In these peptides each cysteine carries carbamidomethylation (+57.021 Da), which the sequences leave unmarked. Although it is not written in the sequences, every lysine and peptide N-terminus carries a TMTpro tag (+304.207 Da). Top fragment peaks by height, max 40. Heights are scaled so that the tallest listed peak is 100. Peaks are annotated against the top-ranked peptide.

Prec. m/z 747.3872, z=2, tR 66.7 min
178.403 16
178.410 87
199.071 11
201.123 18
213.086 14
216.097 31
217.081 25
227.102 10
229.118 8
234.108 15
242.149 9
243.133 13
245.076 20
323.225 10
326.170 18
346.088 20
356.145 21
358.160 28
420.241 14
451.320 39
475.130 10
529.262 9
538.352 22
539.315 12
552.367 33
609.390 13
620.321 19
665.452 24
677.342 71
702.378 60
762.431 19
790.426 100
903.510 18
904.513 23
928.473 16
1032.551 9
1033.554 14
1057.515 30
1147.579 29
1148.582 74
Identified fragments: 234.11 (y2 +QS) | 420.24 (b1 +D) | 620.32 (b3 +AE) | 677.34 (b4 +G) | 790.43 (b5 +I) | 903.51 (b6 +L) | 1032.55 (b7 +E) | 1147.58 (b8 +D) | 216.10 (y2-18) | 217.08 (y2-17) | 762.43 (a5) | 358.16 (int LED)
Shortlist:
1) DAEGILEDLQS, 99%
PTMs: only the fixed ones; Elemental formula: C57[13C]7H105N13[15N]2O25; Calculated monoisotopic mass: 1492.7582 Da; Mass error: +1.1 ppm; Share of listed intensity explained: 37%; Backbone bonds with an ion: 8 of 10; Termini: one end was not made by the enzyme

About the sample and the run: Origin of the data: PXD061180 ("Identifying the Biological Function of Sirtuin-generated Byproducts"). The sample was taken from Homo sapiens. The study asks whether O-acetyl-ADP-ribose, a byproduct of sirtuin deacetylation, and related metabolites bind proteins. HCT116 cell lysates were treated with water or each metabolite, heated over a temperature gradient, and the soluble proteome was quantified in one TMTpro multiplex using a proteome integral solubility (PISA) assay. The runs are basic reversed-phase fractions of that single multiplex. Recorded for this sample: strain: HCT116; material: cell lysate; extract: soluble fraction after 48-58 °C heat gradient; multiplexed treatments: water control, O-acetyl-ADP-ribose, ADP-ribose, nicotinamide, NAD, AMP (1 mM each). Cleavage enzyme: trypsin. Instrument = Orbitrap Fusion Lumos; fragmentation = HCD.